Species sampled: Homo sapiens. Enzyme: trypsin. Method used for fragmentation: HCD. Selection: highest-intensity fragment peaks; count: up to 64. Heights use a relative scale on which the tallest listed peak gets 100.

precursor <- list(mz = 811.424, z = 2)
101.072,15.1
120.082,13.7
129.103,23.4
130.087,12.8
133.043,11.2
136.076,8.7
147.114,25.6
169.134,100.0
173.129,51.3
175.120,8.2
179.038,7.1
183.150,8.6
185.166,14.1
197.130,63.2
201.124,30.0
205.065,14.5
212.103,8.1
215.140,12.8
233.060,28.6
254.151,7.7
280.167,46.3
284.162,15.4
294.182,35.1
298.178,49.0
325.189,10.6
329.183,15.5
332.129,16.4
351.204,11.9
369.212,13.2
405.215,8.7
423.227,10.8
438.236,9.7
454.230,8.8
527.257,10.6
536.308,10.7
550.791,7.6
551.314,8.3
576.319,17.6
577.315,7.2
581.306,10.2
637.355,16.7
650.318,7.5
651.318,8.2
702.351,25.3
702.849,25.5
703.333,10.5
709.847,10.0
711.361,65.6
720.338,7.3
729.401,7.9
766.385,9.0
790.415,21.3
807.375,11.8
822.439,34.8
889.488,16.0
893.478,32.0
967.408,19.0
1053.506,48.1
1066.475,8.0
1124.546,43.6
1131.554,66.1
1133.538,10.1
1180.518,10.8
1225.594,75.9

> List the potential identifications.
LSPVTAC[Carbamidomethyl]AGQTLQ[Deamidated]FK 0.99

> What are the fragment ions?
  101.072 imm Q
  120.082 imm F
  129.103 y1-H2O+
  130.087 y1-NH3+
  133.043 imm C(cam)
  147.114 y1+
  169.134 PV-CO internal
  173.129 a2+
  197.130 PV internal
  201.124 b2+
  215.140 TL internal
  280.167 b3-H2O+
  284.162 SPV internal
  294.182 y2+
  298.178 b3+
  369.212 PVTA internal
  405.215 y3-H2O+
  423.227 y3+
  438.236 y8-H2O++
  527.257 y9++
  536.308 y4+
  637.355 y5+
  702.351 y13-H2O++
  702.849 y13-NH3++
  711.361 y13++
  822.439 y7+
  893.478 y8+
  1053.506 y9+
  1124.546 y10+
  1225.594 y11+

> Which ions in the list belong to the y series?
y1, y2, y3, y4, y5, y7, y8, y9, y10, y11 and y13.